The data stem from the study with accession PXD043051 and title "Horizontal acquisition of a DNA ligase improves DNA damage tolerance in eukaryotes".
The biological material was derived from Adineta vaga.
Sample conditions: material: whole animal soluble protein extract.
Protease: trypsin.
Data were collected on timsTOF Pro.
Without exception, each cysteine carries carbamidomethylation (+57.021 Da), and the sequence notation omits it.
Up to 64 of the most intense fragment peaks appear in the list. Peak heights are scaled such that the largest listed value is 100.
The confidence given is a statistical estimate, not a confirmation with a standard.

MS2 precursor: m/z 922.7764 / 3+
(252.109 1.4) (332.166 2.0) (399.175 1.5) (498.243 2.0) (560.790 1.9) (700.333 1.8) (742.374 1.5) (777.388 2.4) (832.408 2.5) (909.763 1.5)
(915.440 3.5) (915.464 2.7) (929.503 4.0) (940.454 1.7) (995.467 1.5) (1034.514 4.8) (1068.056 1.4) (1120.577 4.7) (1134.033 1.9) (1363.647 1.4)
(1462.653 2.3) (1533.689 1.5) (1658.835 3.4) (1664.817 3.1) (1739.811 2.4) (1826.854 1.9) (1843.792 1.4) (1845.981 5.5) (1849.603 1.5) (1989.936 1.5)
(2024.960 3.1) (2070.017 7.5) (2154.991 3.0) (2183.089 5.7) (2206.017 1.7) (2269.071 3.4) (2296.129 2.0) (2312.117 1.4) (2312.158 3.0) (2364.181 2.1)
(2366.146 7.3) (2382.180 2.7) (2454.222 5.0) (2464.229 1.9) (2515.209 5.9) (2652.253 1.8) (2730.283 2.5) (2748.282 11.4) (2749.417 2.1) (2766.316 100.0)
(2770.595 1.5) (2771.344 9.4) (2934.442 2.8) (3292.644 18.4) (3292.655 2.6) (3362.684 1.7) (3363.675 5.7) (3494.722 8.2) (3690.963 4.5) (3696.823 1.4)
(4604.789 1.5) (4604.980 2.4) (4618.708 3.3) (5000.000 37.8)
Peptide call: NHFVIMGIDLWEHAYYPVYENR [good]
Elemental formula: C130H180N32O34S
Theoretical neutral mass: 2765.3060 Da
Precursor error: +0.5 ppm
Cleavages seen: 9 of 21
Precursor neutral mass: 2765.307 Da
Order taken from the database: I5-M6, G7-D9, L10-A14, P17-R22
Annotated peaks: 777.39 is y6, 940.45 is y7, 1739.81 is y13, 2024.96 is y16, 2269.07 is y18, 2515.21 is y20, 2652.25 is y21, 252.11 is b2, 399.18 is b3, 498.24 is b4, 742.37 is b6, 832.41 is b14²⁺, 1826.85 is b15, 1989.94 is b16, 995.47 is b16²⁺, 2766.32 is p